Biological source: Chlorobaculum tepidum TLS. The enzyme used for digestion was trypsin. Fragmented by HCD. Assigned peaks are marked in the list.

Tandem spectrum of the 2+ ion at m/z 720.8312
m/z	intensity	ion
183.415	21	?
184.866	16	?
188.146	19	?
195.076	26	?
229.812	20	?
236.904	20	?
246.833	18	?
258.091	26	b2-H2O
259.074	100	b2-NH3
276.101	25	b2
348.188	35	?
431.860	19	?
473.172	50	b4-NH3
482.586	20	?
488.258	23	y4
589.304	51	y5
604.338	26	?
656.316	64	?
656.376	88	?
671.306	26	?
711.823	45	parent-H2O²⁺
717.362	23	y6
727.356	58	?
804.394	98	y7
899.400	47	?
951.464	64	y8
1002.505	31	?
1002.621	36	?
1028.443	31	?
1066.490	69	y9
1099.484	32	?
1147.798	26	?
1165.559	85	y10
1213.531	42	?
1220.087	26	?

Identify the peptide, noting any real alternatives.
QM(+15.99)VDFSQTAQNR, firm, 99%

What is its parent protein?
Nitroreductase domain-containing protein (CT0814, Q8KE76), residues 18 to 29.